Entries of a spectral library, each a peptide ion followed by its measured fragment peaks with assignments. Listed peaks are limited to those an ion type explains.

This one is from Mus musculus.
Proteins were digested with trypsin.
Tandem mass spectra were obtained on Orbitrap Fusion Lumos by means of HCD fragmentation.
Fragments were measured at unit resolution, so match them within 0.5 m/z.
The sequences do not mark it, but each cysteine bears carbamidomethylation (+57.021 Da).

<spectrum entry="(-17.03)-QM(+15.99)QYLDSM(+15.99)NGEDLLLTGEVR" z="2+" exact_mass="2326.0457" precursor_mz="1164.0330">
<mz>157.11 175.13 274.22 387.11 388.22 460.18 550.16 551.13 561.31 562.27 663.24 674.27 675.18 787.38 847.27 865.36 995.40 1015.49 1144.45 1155.03 1201.69 1315.54 1549.71 1550.62 1664.72 1665.69</mz>
<I>56 45 28 67 22 79 97 35 100 30 30 69 34 46 21 26 20 26 27 32 20 39 25 22 45 45</I>
<assignment>"y1-H2O" "y1" "y2" "b3" "b3 13C" "y4" "b4" "b4 13C" "y5" "y5 13C" "b5" "y6" "y6 13C" "y7" "b7-H2O" "b7" "b8-NH3" "y9" "y10" "p-H2O^2" "y11" "y12" "y14" "y14 13C" "y15" "y15 13C"</assignment>
</spectrum>
Probability correct: 99%

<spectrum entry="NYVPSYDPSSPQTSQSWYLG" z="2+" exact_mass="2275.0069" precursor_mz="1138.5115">
<mz>159.13 250.11 278.13 352.12 377.14 538.21 706.18 724.25 753.26 821.33 822.33 839.26 1005.33 1110.43 1111.29 1129.49 1166.43 1167.43 1335.55 1336.37 1437.50 1438.54 1721.59 1738.67</mz>
<I>33 28 57 12 100 9 14 18 10 11 15 11 19 34 21 21 44 15 19 14 26 13 11 12</I>
<assignment>"immonium W" "a2" "b2" "y3" "b3" "y4" "b6-H2O" "b6" "y6" "b7-H2O" "y7-H2O or b7-NH3" "b7" "b9-H2O" "b10" "b10 13C" "p-H2O^2" "y10" "y10 13C" "b12" "b12 13C" "y13" "y13 13C" "b16-NH3" "b16"</assignment>
</spectrum>
Probability correct: 99%